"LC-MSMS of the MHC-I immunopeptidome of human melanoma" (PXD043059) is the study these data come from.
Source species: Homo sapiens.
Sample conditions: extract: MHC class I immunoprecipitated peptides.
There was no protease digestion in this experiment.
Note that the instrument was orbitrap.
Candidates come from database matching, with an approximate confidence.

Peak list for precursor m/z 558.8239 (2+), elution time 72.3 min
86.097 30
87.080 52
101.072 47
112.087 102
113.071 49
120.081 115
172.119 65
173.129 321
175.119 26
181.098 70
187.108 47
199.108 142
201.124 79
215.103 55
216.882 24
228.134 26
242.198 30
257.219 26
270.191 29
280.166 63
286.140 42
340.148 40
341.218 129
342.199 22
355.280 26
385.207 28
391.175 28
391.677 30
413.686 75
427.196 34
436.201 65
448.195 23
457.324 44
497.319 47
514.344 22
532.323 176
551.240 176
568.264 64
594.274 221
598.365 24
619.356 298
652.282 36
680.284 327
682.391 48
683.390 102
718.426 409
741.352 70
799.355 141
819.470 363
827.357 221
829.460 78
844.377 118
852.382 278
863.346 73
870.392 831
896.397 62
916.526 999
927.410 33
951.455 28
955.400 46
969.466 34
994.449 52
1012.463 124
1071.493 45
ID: TVPTVSPFLR, 0.99
Modifications: none; Monoisotopic mass: 1115.6339 Da; Backbone bonds with an ion: 6 of 9; Organism: Homo sapiens; Order not fixed by the main ion series: T1-V2, P7-L9
Peak identities:
175.119	y1+
532.323	y4+
619.356	y5+
718.426	y6+
819.470	y7+
916.526	y8+
201.124	b2+
270.191	y2-H2O+
280.166	b3-H2O+
173.129	a2+
385.207	internal PTVS
86.097	imm L/I
112.087	imm R-NH3
120.081	imm F